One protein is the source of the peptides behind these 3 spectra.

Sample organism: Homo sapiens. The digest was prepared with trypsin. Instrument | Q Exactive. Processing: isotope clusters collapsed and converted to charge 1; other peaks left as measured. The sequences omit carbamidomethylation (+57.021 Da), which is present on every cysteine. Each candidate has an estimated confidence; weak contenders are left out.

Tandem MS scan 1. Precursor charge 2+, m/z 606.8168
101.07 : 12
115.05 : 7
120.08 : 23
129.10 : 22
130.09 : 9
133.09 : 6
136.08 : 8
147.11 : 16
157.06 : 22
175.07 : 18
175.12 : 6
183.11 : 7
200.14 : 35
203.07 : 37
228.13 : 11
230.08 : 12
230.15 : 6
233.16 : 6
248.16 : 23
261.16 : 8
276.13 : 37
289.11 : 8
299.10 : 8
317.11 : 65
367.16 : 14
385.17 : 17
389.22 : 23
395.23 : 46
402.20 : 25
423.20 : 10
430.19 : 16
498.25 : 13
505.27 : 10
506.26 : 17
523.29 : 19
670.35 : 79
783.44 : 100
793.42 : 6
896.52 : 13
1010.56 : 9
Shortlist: {"SDNIIFQFTK": "near certain"}
Annotated peaks:
- 783.44: y6
- 670.35: y5
- 317.11: b3
- 395.23: y3
- 276.13: int. FQ
- 203.07: b2
- 200.14: int. NI-CO
- 402.20: a4
- 389.22: int. IFQ
- 248.16: y2
- 120.08: Imm-F
- 129.10: y1-H2O
- 523.29: y4
- 175.07: a2
- 506.26: y4-NH3
- 430.19: b4
- 147.11: y1
- 896.52: y7
- 101.07: Imm-Q
- 230.08: int. DN
- 228.13: int. NI
- 423.20: int. FQF
- 505.27: y4-H2O
- 130.09: y1-NH3
- 1010.56: y8
- 289.11: a3
- 261.16: int. IF
- 299.10: b3-H2O
- 230.15: y2-H2O
- 233.16: int. IF-CO

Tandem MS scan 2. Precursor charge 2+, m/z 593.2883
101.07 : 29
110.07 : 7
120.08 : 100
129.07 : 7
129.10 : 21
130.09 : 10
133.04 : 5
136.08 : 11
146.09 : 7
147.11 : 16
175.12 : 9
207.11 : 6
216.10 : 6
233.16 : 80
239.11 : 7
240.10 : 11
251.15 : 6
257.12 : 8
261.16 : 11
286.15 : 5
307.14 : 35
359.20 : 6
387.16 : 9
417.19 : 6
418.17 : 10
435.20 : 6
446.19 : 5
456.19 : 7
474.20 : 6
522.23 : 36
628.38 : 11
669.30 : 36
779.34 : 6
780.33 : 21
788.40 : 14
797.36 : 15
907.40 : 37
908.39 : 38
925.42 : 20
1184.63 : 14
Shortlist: {"FIQQFSQCK": "near certain"}
Annotated peaks:
- 120.08: Imm-F
- 233.16: a2
- 908.39: y7-NH3
- 907.40: y7-H2O
- 669.30: y5
- 522.23: y4
- 307.14: y2
- 101.07: Imm-Q
- 129.10: y1-H2O
- 780.33: y6-NH3
- 925.42: y7
- 147.11: y1
- 797.36: y6
- 261.16: b2
- 130.09: y1-NH3
- 418.17: y3-NH3
- 257.12: int. QQ
- 435.20: y3
- 216.10: int. SQ
- 417.19: y3-H2O
- 133.04: Imm-C(cam)

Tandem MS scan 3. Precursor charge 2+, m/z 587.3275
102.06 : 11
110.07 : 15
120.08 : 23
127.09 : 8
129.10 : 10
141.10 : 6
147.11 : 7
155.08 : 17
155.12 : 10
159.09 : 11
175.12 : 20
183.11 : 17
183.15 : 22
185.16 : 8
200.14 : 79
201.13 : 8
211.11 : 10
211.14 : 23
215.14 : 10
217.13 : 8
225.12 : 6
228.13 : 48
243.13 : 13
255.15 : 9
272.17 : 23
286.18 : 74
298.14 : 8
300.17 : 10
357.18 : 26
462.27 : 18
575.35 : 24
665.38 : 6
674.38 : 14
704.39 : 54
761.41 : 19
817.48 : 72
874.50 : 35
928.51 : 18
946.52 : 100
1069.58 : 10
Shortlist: {"NLEIELSSLR": "near certain"}
Annotated peaks:
- 946.52: y8
- 200.14: a2
- 817.48: y7
- 704.39: y6
- 228.13: b2
- 357.18: b3
- 575.35: y5
- 175.12: y1
- 928.51: y8-H2O
- 462.27: y4
- 243.13: int. LE
- 102.06: Imm-E
- 215.14: int. LE-CO
- 211.11: b2-NH3
- 225.12: int. LE-H2O

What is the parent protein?
Tyrosine-protein kinase JAK2 (JAK2, O60674).

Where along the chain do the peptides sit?
FIQQFSQCK (236-244), NLEIELSSLR (351-360), SDNIIFQFTK (488-497).

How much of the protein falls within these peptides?
Covered: 29 of 1132 residues = 3%.